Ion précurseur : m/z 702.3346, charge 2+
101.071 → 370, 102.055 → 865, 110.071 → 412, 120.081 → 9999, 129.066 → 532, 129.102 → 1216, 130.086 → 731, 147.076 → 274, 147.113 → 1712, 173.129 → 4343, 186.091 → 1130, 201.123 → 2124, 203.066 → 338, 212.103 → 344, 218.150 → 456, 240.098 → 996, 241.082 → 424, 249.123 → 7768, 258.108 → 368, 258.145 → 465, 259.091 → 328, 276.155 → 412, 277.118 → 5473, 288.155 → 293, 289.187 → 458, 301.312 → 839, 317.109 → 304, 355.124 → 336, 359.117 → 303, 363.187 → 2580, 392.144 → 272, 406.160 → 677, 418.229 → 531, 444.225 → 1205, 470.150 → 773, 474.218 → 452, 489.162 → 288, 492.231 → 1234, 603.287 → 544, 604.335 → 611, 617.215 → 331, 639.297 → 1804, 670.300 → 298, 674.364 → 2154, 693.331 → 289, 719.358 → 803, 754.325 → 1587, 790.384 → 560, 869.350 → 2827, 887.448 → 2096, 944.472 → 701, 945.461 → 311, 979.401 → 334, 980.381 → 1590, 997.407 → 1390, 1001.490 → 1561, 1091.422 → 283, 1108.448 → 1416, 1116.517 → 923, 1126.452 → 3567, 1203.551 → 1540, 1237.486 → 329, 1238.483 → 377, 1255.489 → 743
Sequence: SLSDGGPADSVEAAK [almost certain]
PTMs: none
Calculated monoisotopic mass: 1402.6576 Da
Error: -2.1 ppm
Matched intensity: 29%
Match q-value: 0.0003
Protein: Nucleosome assembly protein 1-like 4 (Nap1l4, Q78ZA7)
Residues: 5-19
Neutral mass: 1402.655 Da
Order not shown by the fragments: S1-L2, P7-A8, S10-V11
Annotated peaks: 147.11 [y(1)] | 218.15 [y(2)] | 289.19 [y(3)] | 418.23 [y(4)] | 604.34 [y(6)] | 719.36 [y(7)] | 887.45 [y(9)] | 444.23 [y(9)(2+)] | 944.47 [y(10)] | 1001.49 [y(11)] | 1116.52 [y(12)] | 1203.55 [y(13)] | 201.12 [b(2)] | 288.16 [b(3)] | 129.10 [y(1)-H2O] | 130.09 [y(1)-NH3] | 173.13 [a(2)] | 693.33 [prec-H2O(2+)] | 212.10 [internal-GGP] | 317.11 [internal-SDGG] | 102.06 [imm. E]

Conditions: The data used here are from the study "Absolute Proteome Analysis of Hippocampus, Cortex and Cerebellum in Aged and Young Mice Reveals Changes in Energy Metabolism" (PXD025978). Organism of origin: Mus musculus. The sample: strain: C57BL/10J; extract: SDS lysate, MED FASP LysC and trypsin digest. The proteins underwent trypsin digestion. The mass spectrometer used was Q Exactive HF, with HCD as the fragmentation method.